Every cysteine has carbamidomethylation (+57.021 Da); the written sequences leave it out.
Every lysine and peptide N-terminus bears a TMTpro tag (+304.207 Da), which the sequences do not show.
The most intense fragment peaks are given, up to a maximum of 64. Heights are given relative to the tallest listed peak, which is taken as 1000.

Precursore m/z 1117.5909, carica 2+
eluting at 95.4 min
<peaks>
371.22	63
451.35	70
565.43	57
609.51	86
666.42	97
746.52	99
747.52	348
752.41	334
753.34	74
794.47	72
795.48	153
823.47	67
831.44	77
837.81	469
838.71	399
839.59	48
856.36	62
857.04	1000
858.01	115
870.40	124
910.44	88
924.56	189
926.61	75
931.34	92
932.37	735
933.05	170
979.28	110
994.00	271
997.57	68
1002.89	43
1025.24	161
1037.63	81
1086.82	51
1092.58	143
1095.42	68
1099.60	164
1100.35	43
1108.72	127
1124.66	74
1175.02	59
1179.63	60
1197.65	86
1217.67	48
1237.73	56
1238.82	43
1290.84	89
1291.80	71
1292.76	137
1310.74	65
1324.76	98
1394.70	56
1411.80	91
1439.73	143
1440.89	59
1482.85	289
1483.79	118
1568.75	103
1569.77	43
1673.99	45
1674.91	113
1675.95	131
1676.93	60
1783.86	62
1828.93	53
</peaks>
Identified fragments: 451.35 = y1, 565.43 = y2, 609.51 = a4, 666.42 = y3, 752.41 = b5, 753.34 = b5 isotope, 795.48 = y4, 823.47 = b6, 910.44 = b7, 924.56 = y5, 997.57 = b8, 1037.63 = y6, 1092.58 = b9-H2O, 1108.72 = precursor-H2O++, 1124.66 = y7, 1179.63 = b10-H2O, 1197.65 = b10, 1237.73 = y8, 1238.82 = y8 isotope, 1292.76 = b11-H2O, 1310.74 = b11, 1324.76 = y9, 1394.70 = y10-NH3, 1411.80 = y10, 1439.73 = b12, 1440.89 = b12 isotope, 1482.85 = y11, 1483.79 = y11 isotope, 1568.75 = b13, 1569.77 = b13 isotope, 1783.86 = b15, 1828.93 = y15
Match: TSSGDASSLSIEETNK, 99%
Mods: only the fixed ones
Intensity explained: 37%
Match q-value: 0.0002
Source protein: U4/U6.U5 tri-snRNP-associated protein 1 (SART1, O43290)
Neutral mass: 2233.167 Da

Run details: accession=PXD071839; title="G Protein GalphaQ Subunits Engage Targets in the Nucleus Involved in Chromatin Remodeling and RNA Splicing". Organism: Homo sapiens. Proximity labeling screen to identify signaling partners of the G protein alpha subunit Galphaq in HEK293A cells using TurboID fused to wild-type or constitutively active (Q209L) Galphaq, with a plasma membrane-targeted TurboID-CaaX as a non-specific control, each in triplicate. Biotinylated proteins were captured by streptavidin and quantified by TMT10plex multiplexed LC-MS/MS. Sample conditions: strain: HEK293A; material: cells; extract: streptavidin pulldown of biotinylated proteins; multiplexed conditions: Galphaq(Q209L)-TurboID, Galphaq(wild type)-TurboID, TurboID-CaaX control. The proteins underwent trypsin digestion. The mass spectrometer used was Orbitrap Fusion, with CID as the fragmentation method. Fragment tolerance: 0.5 m/z.